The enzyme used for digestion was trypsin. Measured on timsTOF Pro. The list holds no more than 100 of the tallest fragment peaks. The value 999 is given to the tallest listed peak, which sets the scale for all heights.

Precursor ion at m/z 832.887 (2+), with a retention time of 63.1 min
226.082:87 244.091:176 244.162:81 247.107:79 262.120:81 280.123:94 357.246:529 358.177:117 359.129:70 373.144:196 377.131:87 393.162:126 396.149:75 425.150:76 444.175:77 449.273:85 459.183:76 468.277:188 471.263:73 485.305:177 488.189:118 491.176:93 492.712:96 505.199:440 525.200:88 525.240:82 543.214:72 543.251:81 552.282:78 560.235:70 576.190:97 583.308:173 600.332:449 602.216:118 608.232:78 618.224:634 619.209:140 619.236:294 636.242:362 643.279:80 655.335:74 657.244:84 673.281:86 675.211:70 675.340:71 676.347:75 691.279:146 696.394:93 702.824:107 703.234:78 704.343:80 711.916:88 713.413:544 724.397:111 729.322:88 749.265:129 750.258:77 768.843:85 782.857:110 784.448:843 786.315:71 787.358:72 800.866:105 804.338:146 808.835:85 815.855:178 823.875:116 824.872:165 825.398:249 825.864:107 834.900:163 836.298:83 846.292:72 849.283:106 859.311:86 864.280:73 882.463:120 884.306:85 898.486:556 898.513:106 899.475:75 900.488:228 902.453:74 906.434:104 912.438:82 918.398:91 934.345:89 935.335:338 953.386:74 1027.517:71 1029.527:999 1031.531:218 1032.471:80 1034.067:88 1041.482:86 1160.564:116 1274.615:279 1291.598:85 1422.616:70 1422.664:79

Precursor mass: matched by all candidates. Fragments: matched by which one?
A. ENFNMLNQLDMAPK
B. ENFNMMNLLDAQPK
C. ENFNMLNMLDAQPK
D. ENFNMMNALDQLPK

Answer: D
Matched b and y ions: 7 for A, 9 for B, 7 for C and 13 for D.

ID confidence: high, 99%
Fragment assignments: 244.162 = y2, 357.246 = y3, 485.305 = y4, 600.332 = y5, 713.413 = y6, 784.448 = y7, 898.486 = y8, 1029.527 = y9, 1160.564 = y10, 1274.615 = y11, 244.091 = b2, 505.199 = b4, 636.242 = b5, 468.277 = y4-NH3, 583.308 = y5-NH3, 696.394 = y6-NH3, 702.824 = y12-NH3²⁺, 226.082 = b2-H2O, 373.144 = b3-H2O, 618.224 = b5-H2O, 619.209 = b5-NH3, 749.265 = b6-H2O, 750.258 = b6-NH3, 864.280 = b7-NH3, 934.345 = b8-H2O, 935.335 = b8-NH3, 823.875 = prec-H2O²⁺, 377.131 = int. NMM